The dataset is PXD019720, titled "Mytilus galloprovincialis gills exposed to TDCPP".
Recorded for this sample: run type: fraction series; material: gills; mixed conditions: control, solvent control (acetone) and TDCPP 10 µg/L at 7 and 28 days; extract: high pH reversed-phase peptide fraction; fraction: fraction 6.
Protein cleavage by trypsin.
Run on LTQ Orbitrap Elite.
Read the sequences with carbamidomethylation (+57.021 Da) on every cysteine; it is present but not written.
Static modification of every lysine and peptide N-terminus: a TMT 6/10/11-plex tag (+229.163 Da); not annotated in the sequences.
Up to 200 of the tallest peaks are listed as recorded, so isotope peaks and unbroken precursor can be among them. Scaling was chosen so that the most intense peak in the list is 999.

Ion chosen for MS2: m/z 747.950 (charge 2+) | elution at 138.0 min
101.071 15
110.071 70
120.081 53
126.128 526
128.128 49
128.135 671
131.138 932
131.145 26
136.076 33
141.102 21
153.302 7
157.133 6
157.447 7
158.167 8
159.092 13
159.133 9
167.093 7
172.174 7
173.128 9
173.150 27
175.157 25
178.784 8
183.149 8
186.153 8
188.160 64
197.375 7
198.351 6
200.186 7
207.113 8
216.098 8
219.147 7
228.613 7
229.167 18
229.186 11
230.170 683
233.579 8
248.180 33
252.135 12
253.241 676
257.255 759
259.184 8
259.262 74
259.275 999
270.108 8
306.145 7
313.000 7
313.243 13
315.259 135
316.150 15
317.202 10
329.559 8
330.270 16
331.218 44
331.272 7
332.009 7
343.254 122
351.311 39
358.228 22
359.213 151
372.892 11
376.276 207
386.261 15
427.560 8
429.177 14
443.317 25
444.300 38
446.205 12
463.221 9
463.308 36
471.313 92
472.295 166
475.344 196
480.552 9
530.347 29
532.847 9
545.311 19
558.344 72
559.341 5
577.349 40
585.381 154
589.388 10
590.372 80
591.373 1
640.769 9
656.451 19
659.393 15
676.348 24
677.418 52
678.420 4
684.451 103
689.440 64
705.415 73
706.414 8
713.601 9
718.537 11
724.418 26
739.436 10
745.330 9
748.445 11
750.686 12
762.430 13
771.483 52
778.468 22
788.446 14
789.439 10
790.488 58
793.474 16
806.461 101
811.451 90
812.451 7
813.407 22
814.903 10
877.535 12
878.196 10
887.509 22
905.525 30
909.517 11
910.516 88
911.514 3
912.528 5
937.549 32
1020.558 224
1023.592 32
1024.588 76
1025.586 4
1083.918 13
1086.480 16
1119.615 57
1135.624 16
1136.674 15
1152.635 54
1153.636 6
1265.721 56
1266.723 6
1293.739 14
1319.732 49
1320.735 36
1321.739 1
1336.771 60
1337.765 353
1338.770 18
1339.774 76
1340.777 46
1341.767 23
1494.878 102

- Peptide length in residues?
  Its length is 9 residues.

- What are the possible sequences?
  * LQSFTVDVK, probability 99%

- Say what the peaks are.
  101.071 -> immonium Q, 120.081 -> immonium F, 126.128 -> reporter, 128.128 -> reporter, 128.135 -> reporter, 131.138 -> reporter, 131.145 -> reporter, 230.170 -> intact tag, 315.259 -> a_1, 316.150 -> int TVD, 343.254 -> b_1, 376.276 -> y_1, 443.317 -> a_2, 463.221 -> int FTVD, 471.313 -> b_2, 475.344 -> y_2, 530.347 -> a_3, 558.344 -> b_3, 590.372 -> y_3, 591.373 -> y_3 iso1, 677.418 -> a_4, 678.420 -> a_4 iso1, 689.440 -> y_4, 705.415 -> b_4, 706.414 -> b_4 iso1, 739.436 -> prec-NH3²⁺, 778.468 -> a_5, 788.446 -> b_5-H2O, 789.439 -> b_5-NH3, 790.488 -> y_5, 806.461 -> b_5, 877.535 -> a_6, 905.525 -> b_6, 937.549 -> y_6, 1020.558 -> b_7, 1024.588 -> y_7, 1025.586 -> y_7 iso1, 1119.615 -> b_8, 1135.624 -> y_8-NH3